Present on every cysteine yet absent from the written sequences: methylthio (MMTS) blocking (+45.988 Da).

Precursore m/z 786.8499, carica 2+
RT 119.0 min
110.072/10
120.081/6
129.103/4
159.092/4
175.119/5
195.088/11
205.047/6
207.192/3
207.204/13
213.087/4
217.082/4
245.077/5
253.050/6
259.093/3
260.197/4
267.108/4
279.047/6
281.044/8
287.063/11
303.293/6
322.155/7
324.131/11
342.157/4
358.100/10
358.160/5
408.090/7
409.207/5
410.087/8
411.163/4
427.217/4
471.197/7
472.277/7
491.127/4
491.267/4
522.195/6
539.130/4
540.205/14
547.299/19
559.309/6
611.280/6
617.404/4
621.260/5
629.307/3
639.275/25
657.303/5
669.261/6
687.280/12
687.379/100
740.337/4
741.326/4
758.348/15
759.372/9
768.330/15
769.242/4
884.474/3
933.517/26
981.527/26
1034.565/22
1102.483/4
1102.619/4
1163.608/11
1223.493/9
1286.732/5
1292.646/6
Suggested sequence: MCEETFVPSQSLR 99%
Modifications: only the fixed ones | Monoisotopic mass: 1571.6782 Da | Error: +4.5 ppm | Matched intensity: 36% | Cleavages seen: 6 of 12 | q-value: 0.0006 | From protein: Paternally-expressed gene 3 protein (Peg3, Q3URU2) | Observed mass: 1571.685 Da | Order not shown by the fragments: M1-C2, F6-V7, P8-L12
Fragment annotation: 120.081: immonium F; 175.119: y(1); 253.050: a(2); 281.044: b(2); 408.090: int CEE; 410.087: b(3); 539.130: b(4); 687.379: y(6); 769.242: b(6)-H2O; 933.517: y(8); 1034.565: y(9); 1163.608: y(10); 1292.646: y(11)

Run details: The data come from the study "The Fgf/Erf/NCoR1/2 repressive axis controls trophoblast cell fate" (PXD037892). Sample origin: Mus musculus. Sample details: strain: TSGFP trophoblast stem cell line; material: trophoblast stem cells; genotype: Tbl1x-3xFlag overexpression; treatment: PD0325901; dose: 3 µM; extract: anti-FLAG co-immunoprecipitation of nuclear extract, on-bead digest; method: Q Exactive HF. Enzyme used for proteolysis: trypsin. The experiment used HCD for fragmentation.